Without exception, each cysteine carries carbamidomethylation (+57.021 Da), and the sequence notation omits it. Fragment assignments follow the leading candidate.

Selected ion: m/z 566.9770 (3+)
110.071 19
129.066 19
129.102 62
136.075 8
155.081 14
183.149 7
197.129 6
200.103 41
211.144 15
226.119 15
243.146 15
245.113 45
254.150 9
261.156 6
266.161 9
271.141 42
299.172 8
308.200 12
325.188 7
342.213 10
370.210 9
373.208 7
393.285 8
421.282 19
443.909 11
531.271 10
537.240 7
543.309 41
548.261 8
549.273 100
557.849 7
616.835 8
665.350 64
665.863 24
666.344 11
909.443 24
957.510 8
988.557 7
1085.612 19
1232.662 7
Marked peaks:
y2: 245.113
y3: 373.208
y8: 909.443
y11: 1232.662
y11(2+): 616.835
b2: 129.066
b3: 200.103
b4: 271.141
b5: 370.210
a4: 243.146
a5: 342.213
int. PPLI: 421.282
int. PSSQH: 537.240
immonium H: 110.071
Peptide candidates:
- GAAAVPPLIPSSQHKPE (prob. 0.99)
PTMs: none
Formula: C76H123N21O23
Theoretical neutral mass: 1697.9101 Da
Bond coverage: 8 of 16
Protein: Tight junction protein 1 (TJP1, Q07157)
Location: 1219-1235
Taxon: Homo sapiens
Observed mass: 1697.909 Da
Order not fixed by the main ion series: G1-A2, P7-I9, P10-H14, P16-E17

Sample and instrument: The material is from Homo sapiens. The study asks how the H3K27M histone mutation shapes HLA class I peptide presentation in paediatric diffuse midline glioma. Patient-derived H3K27M-mutant cell lines and isogenic lines with the mutant allele knocked out were profiled by immunopeptidomics, basal and after IFN-gamma stimulation. This subset holds the untreated BT245 parental and knockout samples, each as two acetonitrile fraction pools. The sample: strain: BT245; material: cells; genotype: H3K27M knockout (mutant H3F3A allele disrupted); health: diffuse midline glioma, H3K27-altered; treatment: untreated; medium: tumour stem medium; extract: HLA class I immunoprecipitation (W6/32). No protease digestion was performed before the peptides were measured. The instrument was Orbitrap Exploris 480, and the fragmentation method was HCD.